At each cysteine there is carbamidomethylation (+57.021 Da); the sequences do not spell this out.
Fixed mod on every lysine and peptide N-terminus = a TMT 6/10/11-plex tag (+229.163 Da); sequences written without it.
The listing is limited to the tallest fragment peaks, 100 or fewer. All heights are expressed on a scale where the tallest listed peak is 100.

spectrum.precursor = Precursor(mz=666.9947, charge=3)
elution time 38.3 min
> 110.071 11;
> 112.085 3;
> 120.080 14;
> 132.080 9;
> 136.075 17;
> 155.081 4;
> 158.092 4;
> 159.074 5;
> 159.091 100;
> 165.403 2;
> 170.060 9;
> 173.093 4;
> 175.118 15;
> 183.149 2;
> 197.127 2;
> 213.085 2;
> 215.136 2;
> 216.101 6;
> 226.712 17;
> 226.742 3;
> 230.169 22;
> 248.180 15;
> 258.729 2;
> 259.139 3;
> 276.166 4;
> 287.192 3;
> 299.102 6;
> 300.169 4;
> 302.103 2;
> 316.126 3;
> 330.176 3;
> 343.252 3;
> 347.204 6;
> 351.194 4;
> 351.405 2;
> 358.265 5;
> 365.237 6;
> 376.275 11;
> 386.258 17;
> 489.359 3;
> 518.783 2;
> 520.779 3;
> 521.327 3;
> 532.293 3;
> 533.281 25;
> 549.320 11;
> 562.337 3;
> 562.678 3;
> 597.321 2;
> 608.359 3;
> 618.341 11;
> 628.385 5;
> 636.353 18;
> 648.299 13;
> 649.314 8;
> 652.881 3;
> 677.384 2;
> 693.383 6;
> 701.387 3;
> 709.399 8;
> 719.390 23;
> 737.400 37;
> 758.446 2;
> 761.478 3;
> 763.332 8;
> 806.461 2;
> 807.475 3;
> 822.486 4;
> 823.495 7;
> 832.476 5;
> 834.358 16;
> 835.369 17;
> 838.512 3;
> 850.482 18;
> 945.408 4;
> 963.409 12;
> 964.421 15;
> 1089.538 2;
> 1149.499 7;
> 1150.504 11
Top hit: GVYSTLWEADDWATR
Estimated confidence: confident
Modified residues: only the fixed ones
Calculated mass: 1997.9686 Da
Mass error: -3.2 ppm
Intensity explained: 63%
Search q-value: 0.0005
Stretches of unproven order: E8-A9
Ion assignments: {"112.085": "immonium R-NH3", "136.075": "immonium Y", "155.081": "int(AT-H2O)", "158.092": "y1-NH3", "159.091": "immonium W", "173.093": "int(AT)", "175.118": "y1", "197.127": "int(TL-H2O)", "215.136": "int(TL)", "230.169": "tag ion", "259.139": "y2-NH3", "276.166": "y2", "287.192": "b1", "300.169": "int(LW)", "316.126": "int(WE)", "330.176": "y3-NH3", "347.204": "y3", "358.265": "a2", "386.258": "b2", "521.327": "a3", "533.281": "y4", "549.320": "b3", "608.359": "a4", "618.341": "b4-H2O", "636.353": "b4", "709.399": "a5", "719.390": "b5-H2O", "737.400": "b5", "763.332": "y6", "822.486": "a6", "832.476": "b6-H2O", "850.482": "b6", "945.408": "y8-H2O", "963.409": "y8", "964.421": "y8 isotope", "1149.499": "y9"}

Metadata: Taxonomy: Arabidopsis thaliana. Digestion: trypsin. Instrument: Q Exactive; fragmentation: HCD.